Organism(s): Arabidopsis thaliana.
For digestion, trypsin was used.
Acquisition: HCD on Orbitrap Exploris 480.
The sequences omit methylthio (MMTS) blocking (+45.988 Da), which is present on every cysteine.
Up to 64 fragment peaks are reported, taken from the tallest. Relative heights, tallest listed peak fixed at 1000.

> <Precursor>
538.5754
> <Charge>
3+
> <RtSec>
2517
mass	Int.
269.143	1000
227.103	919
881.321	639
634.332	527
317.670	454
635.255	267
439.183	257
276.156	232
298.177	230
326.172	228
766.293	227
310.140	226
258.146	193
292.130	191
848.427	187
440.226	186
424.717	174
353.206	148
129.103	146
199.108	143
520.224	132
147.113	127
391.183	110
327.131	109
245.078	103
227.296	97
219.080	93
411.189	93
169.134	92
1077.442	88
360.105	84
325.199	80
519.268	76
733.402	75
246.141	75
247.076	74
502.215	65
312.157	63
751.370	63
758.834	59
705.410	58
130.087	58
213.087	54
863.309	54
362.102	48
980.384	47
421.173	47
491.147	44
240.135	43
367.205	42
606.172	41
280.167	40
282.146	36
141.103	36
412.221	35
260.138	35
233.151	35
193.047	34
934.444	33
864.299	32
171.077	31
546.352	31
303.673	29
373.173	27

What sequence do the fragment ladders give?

Neutral mass 1612.704 Da (precursor m/z 538.5754, 3+).

Take water plus a proton (19.018) as the start and read the y series from the C-terminus:
y1 147.113: +128.095 = K
y2 276.156: +129.043 = E
y3 391.183: +115.027 = D
y4 520.224: +129.041 = E
y5 635.255: +115.031 = D
y6 766.293: +131.038 = M
y7 881.321: +115.028 = D
y8 980.384: +99.063 = V
y9 1077.442: +97.058 = P
What is left from the last y ion to MH+: 536.27 = a stretch that the mass alone does not identify

In the b series, reading runs from the N-terminus and begins at a proton (1.007):
b? 325.199: +324.192 = a stretch that the mass alone does not identify
b? 634.332: +309.133 = a stretch that the mass alone does not identify
b? 733.402: +99.070 = V
b? 848.427: +115.025 = D

b 325.199 plus y 1077.442 differs from the neutral mass plus two protons by 212.08 = a gap (could be D + P, in either order)

These steps get as far as {324.192}{212.08}PVDMDEDEK, leaving the gaps open.

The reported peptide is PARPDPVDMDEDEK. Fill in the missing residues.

PAR accounts for the 324.192 gap (calc. 324.191).
PD accounts for the 212.08 gap (calc. 212.080).
The peptide's calculated mass is 1612.704 Da.

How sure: 99%
What each peak is:
mz,ion
129.103,y1-H2O
130.087,y1-NH3
141.103,a2
147.113,y1
213.087,PD internal
219.080,DM-CO internal
245.078,DE internal
247.076,DM internal
258.146,y2-H2O
260.138,b5-H2O²⁺
269.143,b5²⁺
276.156,y2
310.140,PDP internal
312.157,DPV internal
317.670,b6²⁺
325.199,b3
360.105,DED internal
362.102,DMD internal
367.205,b7²⁺
373.173,y3-H2O
391.183,y3
424.717,b8²⁺
440.226,ARPD internal
491.147,DMDE internal
502.215,y4-H2O
519.268,b5-H2O
520.224,y4
634.332,b6
635.255,y5
705.410,a7
733.402,b7
758.834,y13²⁺
766.293,y6
848.427,b8
863.309,y7-H2O
864.299,y7-NH3
881.321,y7
980.384,y8
1077.442,y9